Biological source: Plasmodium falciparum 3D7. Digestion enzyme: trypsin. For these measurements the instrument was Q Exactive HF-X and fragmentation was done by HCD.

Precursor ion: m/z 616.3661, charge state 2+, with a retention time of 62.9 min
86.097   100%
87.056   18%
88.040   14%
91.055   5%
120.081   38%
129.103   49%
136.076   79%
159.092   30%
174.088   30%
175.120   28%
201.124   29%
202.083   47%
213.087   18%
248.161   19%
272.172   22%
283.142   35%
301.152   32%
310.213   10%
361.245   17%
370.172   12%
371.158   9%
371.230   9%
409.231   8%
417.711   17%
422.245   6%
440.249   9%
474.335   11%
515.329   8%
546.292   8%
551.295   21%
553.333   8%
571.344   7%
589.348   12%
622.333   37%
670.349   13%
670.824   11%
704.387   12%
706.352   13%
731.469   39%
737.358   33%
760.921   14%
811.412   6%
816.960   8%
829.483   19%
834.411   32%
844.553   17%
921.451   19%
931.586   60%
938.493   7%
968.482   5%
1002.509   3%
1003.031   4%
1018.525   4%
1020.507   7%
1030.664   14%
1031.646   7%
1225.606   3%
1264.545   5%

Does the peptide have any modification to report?
None.

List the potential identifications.
NSVSLGSIIITK, probability 99%

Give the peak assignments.
immonium L/I: 86.097
a1: 87.056
y1-H2O: 129.103
a2: 174.088
b2: 202.083
y2: 248.161
b3-H2O: 283.142
b3: 301.152
y3: 361.245
b4-H2O: 370.172
b4-NH3: 371.158
LGSI internal: 371.230
y4: 474.335
y7: 731.469
y8: 844.553
y9: 931.586
y10: 1030.664

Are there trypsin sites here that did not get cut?
No site was missed.

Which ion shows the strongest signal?
The peak at m/z 86.097 belongs to immonium L/I, i.e. the immonium ion of leucine or isoleucine.

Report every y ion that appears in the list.
y2, y3, y4, y7, y8, y9 and y10.

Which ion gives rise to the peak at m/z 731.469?
The peak at m/z 731.469 belongs to y7, i.e. the last 7 residues (GSIIITK), charge 1+.